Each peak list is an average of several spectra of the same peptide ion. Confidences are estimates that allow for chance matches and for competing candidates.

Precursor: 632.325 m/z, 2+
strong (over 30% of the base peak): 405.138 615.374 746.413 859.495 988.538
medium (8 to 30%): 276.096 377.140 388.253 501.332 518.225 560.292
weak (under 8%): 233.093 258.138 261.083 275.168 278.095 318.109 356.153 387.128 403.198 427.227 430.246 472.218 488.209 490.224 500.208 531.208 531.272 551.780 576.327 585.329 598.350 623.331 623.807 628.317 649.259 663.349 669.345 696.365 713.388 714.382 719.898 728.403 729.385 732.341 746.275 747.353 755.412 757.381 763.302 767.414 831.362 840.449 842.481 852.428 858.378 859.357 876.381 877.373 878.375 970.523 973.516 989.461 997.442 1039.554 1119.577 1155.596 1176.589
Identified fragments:
* 275.168 = y2 +QK
* 388.253 = y3 +L
* 501.332 = y4 +L
* 615.374 = y5 +N
* 746.413 = y6 +M
* 859.495 = y7 +I
* 430.246 = y7++
* 988.538 = y8 +E
* 1119.577 = y9 +M
* 560.292 = y9++
* 1176.589 = y10 +G
* 276.096 = b3 +SGM
* 405.138 = b4 +E
* 518.225 = b5 +I
* 649.259 = b6 +M
* 763.302 = b7 +N
* 876.381 = b8 +L
* 989.461 = b9 +L
* 258.138 = y2-NH3
* 598.350 = y5-NH3
* 729.385 = y6-NH3
* 970.523 = y8-H2O
* 551.780 = y9-NH3++
* 387.128 = b4-H2O
* 500.208 = b5-H2O
* 746.275 = b7-NH3
* 858.378 = b8-H2O
* 859.357 = b8-NH3
* 377.140 = a4
* 490.224 = a5
* 623.807 = precursor-NH3++
* 233.093 = int ME-CO
* 261.083 = int ME
* 318.109 = int GME
* 488.209 = int EIMN
* 877.373 = b8 isotope
Assignment: SGMEIMNLLQK (0.99)
Elemental formula: C53H94N14O17S2
Calculated mass: 1262.6363 Da
Backbone bonds with an ion: 9 of 10
Stretches of unproven order: Q10-K11

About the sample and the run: Origin (species): Zea mays. Fragment ions were generated by CID.